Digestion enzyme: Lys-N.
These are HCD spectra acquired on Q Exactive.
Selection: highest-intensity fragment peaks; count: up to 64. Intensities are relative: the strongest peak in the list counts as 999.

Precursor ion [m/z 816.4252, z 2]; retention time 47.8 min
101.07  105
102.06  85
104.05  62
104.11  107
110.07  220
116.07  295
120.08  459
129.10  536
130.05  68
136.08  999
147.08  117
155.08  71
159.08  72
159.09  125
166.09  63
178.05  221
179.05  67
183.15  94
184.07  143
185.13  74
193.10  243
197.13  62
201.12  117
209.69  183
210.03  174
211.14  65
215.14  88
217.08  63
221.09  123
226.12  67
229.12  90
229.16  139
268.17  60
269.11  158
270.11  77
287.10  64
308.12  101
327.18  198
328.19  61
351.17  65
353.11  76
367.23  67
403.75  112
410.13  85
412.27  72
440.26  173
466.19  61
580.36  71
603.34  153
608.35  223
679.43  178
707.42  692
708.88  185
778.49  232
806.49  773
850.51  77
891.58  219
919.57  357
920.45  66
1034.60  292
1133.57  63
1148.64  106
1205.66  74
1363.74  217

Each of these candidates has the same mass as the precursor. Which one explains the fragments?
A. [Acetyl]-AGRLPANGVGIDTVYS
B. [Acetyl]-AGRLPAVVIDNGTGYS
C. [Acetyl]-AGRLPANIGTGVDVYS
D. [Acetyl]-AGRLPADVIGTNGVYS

B, peptide [Acetyl]-AGRLPAVVIDNGTGYS. b and y ions matched to peaks: 5 for A, 13 for B, 5 for C and 5 for D.

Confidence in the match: 99%
Matched peaks:
* 136.08 = imm Y
* 159.08 = internal-GT
* 183.15 = internal-LP-CO
* 193.10 = internal-GY-CO
* 201.12 = internal-ID-CO
* 211.14 = internal-LP
* 221.09 = internal-GY
* 229.12 = internal-ID
* 268.17 = internal-PAV
* 269.11 = y2
* 287.10 = internal-DNG
* 308.12 = y3-H2O
* 327.18 = b3
* 328.19 = internal-VID
* 367.23 = internal-PAVV
* 403.75 = b8^2
* 412.27 = a4
* 440.26 = b4
* 466.19 = y5-H2O
* 580.36 = a6
* 603.34 = b12^2
* 608.35 = b6
* 679.43 = a7
* 707.42 = b7
* 778.49 = a8
* 806.49 = b8
* 891.58 = a9
* 919.57 = b9
* 1034.60 = b10
* 1148.64 = b11
* 1205.66 = b12
* 1363.74 = b14